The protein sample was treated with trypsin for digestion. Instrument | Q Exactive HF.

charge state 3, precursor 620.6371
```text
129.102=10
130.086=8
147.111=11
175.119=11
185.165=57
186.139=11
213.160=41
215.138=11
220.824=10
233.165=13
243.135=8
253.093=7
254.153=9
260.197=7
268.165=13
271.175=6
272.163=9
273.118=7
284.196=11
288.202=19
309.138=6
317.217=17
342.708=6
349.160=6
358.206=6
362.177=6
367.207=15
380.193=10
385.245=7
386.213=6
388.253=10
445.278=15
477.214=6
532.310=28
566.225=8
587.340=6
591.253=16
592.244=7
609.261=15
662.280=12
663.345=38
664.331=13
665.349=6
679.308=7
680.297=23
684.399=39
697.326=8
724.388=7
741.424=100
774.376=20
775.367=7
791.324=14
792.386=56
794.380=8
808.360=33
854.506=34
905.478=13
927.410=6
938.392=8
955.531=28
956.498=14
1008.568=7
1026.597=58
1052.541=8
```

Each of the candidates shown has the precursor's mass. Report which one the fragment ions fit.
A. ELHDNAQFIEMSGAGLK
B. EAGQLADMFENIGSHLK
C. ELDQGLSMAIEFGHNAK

(A)
Matched fragment ions of the b and y series: 15 for A, 2 for B and 2 for C.

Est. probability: 99%
Assigned peaks:
129.102: y1-18
130.086: y1-17
147.111: y1
215.138: a2
243.135: b2
260.197: y2
273.118: internal-SGAG
317.217: y3
362.177: b3-18
380.193: b3
388.253: y4
445.278: y5
477.214: b4-18
532.310: y6
591.253: b5-18
592.244: b5-17
609.261: b5
662.280: b6-18
663.345: y7
680.297: b6
774.376: y8-18
775.367: y8-17
791.324: b7-17
792.386: y8
808.360: b7
905.478: y9
938.392: b8-17
1052.541: y10
Probably mixed in: IVATLGPAVEIR (2+), giving y1 175.119, b2 213.160, b3 284.196, y2 288.202, b4 385.245, y6 684.399, y7 741.424, y8 854.506, y10 1026.597